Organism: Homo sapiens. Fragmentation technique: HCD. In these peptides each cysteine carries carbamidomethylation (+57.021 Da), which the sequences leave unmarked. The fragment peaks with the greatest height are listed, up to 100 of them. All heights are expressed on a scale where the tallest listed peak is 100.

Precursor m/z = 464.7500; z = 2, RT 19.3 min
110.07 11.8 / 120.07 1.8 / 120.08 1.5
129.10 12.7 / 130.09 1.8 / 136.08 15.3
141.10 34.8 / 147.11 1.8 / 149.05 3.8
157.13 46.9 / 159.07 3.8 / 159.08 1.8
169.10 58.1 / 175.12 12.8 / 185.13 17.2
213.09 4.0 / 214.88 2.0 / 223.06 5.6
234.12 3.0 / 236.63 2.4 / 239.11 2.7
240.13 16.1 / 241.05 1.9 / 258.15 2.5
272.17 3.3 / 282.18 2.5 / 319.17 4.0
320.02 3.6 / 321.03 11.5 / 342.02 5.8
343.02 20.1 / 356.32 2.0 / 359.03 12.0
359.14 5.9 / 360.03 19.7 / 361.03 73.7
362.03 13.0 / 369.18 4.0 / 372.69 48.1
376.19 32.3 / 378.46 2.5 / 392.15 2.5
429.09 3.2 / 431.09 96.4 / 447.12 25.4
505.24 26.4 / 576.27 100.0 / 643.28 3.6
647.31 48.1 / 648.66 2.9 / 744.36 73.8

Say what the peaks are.
PA-CO internal = 141.10, a2 = 157.13, PA internal = 169.10, y1 = 175.12, b2 = 185.13, PAA internal = 240.13, b3 = 282.18, y3 = 319.17, PAAE internal = 369.18, y8++ = 372.69, y4 = 376.19, y5 = 505.24, y6 = 576.27, y7 = 647.31, y8 = 744.36

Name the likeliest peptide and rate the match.
ALPAAEGGSR (probable, 90%)